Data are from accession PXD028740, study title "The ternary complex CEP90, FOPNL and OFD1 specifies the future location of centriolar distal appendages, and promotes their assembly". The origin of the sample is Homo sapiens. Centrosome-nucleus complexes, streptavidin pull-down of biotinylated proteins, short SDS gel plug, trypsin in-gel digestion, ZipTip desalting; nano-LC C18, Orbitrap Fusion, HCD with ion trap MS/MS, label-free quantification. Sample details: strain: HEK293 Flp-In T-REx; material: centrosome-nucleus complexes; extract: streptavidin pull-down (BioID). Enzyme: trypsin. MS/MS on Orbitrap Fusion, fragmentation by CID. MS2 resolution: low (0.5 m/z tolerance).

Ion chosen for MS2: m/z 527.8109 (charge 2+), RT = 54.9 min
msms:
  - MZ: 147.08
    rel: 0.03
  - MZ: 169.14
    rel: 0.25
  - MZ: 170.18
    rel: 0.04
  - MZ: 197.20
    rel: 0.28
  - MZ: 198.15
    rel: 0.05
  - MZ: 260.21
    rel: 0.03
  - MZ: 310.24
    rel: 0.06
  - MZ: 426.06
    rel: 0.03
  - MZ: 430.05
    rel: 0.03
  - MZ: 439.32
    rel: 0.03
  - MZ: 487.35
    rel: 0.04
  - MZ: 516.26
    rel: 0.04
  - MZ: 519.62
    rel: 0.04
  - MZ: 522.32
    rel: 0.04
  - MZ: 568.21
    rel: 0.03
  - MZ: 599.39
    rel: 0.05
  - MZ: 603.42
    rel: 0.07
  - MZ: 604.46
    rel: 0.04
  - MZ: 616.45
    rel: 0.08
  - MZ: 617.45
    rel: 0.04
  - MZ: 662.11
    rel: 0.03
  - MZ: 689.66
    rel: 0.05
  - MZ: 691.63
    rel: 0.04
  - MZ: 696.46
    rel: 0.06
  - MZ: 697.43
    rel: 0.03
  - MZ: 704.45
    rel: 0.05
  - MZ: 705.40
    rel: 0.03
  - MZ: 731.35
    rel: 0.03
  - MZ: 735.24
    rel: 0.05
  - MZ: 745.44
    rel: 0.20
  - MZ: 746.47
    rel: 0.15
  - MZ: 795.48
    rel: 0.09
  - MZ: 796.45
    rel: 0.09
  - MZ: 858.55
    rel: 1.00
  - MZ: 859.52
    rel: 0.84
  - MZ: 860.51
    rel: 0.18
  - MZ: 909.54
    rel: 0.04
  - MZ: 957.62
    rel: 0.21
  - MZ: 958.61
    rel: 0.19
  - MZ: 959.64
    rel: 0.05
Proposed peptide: PVLEEQVIK
Confidence: confident, 99%
Precursor error: +0.2 ppm; Bond coverage: 8 of 8; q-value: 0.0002; Stretches of unproven order: none
Annotated peaks: y7 at 858.55 | b2 at 197.20 | a2 at 169.14 | y8 at 957.62 | y6 at 745.44 | b7 at 795.48 | y5 at 616.45 | b6 at 696.46 | b3 at 310.24 | y5-NH3 at 599.39 | y5 isotope at 617.45 | y4 at 487.35 | y2 at 260.21 | b4 at 439.32 | b5 at 568.21 | b6 isotope at 697.43 | y1 at 147.08